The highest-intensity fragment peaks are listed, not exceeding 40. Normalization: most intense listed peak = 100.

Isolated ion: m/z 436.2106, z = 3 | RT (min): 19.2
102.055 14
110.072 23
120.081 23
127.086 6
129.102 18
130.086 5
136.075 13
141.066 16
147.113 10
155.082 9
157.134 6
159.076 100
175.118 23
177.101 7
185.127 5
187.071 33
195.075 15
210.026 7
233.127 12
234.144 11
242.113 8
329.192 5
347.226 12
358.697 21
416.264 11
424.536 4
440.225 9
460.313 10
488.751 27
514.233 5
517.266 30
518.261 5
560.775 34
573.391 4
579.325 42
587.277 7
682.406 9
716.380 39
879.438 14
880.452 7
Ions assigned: 110.072 is imm(H) | 127.086 is int GP-CO | 136.075 is imm(Y) | 155.082 is int GP | 159.076 is a2+ | 175.118 is y1+ | 187.071 is b2+ | 242.113 is int SGP | 358.697 is y5++ | 416.264 is y3+ | 440.225 is y6++ | 488.751 is y7++ | 517.266 is y8++ | 560.775 is y9++ | 579.325 is y4+ | 716.380 is y5+ | 879.438 is y6+
Match: DASGPYHYQLR (prob. 99%)
Theoretical neutral mass: 1305.6102 Da
Error: -0.2 ppm
Matched intensity: 67%
Bond coverage: 8 of 10
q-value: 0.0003
Protein's organism: Bacillus subtilis

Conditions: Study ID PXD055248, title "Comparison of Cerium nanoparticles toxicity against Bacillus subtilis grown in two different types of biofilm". The sample is from Bacillus subtilis. Experimental condition: strain: NCIB3610. Protease: trypsin. Instrument = Q Exactive.